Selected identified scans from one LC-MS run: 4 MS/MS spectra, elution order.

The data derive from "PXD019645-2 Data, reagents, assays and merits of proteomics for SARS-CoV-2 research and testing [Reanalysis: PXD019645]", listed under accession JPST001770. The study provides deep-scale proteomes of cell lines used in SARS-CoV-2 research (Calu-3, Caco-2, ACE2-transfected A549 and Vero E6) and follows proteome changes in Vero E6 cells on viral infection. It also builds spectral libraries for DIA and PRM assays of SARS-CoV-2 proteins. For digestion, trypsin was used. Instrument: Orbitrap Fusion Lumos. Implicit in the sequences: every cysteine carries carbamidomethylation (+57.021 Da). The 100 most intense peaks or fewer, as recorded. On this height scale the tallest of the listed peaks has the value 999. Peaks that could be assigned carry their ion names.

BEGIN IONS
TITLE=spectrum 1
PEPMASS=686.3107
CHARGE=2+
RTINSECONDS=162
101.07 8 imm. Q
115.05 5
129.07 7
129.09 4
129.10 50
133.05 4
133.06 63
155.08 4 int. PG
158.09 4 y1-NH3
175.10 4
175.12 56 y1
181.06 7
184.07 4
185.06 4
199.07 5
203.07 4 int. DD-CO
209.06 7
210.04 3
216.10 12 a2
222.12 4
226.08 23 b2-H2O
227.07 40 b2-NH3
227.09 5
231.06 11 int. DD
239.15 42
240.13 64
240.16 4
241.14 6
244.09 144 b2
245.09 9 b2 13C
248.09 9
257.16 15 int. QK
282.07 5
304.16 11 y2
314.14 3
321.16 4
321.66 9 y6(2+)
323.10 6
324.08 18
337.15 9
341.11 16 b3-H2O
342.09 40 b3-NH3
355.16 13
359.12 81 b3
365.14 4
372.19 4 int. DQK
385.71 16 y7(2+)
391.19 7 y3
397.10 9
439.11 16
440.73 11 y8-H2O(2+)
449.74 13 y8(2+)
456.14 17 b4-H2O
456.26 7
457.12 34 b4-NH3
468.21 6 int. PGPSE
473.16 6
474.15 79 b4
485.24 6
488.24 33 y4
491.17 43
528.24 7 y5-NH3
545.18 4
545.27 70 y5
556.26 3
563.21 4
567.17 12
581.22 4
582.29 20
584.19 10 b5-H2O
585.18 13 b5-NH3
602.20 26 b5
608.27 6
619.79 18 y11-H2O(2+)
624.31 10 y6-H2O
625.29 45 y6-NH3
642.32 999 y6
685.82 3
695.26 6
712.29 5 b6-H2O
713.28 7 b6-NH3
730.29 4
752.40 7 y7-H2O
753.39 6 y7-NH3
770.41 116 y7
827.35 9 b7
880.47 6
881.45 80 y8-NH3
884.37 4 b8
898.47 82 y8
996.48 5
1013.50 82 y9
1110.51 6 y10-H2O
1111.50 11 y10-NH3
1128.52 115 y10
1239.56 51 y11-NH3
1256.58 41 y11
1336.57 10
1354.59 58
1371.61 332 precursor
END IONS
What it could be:
- DQDDQKPGPSER - 0.99
Mods: none; Molecular formula: C54H86N18O24; Precursor error: +0.4 ppm; Intensity explained: 83%; Bonds covered: 11 of 11; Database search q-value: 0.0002

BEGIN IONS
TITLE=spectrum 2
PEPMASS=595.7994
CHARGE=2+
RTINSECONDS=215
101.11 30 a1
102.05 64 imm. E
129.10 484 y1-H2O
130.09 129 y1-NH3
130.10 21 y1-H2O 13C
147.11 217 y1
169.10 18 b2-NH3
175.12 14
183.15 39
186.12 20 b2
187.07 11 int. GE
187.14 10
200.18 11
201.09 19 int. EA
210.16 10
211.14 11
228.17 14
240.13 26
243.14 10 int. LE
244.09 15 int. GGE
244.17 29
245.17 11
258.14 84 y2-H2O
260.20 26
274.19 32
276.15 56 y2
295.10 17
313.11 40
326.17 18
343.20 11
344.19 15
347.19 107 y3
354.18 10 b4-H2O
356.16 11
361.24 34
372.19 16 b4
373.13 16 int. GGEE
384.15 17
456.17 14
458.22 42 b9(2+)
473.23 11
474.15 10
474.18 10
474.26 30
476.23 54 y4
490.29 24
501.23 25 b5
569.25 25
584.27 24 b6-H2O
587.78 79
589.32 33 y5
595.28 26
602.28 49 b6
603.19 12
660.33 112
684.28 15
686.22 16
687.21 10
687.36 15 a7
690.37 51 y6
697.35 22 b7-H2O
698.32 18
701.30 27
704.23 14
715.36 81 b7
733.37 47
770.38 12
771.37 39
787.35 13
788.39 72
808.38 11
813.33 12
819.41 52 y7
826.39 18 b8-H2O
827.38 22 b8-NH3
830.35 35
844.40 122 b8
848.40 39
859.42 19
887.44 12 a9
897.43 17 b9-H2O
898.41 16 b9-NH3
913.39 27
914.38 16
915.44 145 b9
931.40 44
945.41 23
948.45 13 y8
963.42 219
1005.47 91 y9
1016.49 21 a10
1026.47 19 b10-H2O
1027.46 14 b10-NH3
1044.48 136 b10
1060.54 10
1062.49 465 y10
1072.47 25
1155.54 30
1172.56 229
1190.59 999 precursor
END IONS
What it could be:
- KGGEETLEAEK - 0.99
Mods: none; Molecular formula: C49H83N13O21; Precursor error: +1.3 ppm; Intensity explained: 69%; Bonds covered: 10 of 10; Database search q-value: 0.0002

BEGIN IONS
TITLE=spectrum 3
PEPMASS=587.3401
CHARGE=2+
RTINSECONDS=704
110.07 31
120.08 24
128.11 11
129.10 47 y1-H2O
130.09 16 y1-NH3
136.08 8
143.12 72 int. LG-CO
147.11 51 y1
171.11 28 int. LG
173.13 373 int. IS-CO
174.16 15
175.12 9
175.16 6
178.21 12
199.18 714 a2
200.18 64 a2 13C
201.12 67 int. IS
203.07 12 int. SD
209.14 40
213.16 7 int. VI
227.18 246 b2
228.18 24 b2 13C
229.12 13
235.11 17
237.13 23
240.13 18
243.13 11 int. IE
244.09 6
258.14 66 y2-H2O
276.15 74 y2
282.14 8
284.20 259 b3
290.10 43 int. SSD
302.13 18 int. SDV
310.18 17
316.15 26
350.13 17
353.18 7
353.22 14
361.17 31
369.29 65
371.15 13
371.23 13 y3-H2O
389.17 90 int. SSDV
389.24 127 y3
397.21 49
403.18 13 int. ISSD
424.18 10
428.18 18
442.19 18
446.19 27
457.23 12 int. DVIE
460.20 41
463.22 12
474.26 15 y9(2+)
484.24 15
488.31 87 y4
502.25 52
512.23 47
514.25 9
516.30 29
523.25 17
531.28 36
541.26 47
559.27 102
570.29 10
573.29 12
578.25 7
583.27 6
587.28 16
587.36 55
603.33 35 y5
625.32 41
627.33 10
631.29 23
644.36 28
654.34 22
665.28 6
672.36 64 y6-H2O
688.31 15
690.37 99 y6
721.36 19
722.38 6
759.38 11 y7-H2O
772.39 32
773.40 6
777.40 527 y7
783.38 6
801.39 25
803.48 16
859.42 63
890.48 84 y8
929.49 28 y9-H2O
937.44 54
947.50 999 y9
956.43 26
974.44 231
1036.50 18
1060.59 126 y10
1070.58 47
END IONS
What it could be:
- LLGISSDVIEK - 0.99
Mods: none; Molecular formula: C52H92N12O18; Precursor error: +0.3 ppm; Intensity explained: 72%; Bonds covered: 10 of 10; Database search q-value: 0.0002

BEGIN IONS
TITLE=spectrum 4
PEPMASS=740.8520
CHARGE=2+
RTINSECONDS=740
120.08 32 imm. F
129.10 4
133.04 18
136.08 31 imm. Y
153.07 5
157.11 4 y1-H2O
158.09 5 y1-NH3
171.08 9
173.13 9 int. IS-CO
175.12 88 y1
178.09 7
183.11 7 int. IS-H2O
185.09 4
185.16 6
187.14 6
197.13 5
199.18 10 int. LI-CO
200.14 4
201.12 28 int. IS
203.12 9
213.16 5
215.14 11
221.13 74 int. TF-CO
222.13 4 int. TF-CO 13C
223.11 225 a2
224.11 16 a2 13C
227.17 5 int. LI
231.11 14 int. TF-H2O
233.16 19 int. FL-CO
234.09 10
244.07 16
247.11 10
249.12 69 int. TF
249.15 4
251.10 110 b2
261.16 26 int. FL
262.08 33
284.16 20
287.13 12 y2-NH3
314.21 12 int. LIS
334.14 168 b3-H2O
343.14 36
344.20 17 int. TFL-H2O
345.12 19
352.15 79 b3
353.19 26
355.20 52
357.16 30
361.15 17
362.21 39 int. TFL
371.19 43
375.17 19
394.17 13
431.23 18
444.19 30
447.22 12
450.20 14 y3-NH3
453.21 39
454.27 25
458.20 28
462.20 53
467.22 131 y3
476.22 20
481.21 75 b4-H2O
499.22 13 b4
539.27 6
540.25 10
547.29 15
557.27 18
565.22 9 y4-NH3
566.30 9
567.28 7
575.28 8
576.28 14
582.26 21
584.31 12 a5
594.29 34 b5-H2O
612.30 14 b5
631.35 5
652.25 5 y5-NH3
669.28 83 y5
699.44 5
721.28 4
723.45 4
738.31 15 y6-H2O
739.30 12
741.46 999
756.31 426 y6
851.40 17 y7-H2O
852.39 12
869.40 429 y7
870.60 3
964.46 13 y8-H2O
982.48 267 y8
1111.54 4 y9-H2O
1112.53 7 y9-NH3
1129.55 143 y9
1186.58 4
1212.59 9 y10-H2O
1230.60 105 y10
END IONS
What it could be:
- SYTFLISSDYER - 0.99
Mods: none; Molecular formula: C67H97N15O23; Precursor error: +0.9 ppm; Intensity explained: 62%; Bonds covered: 8 of 11; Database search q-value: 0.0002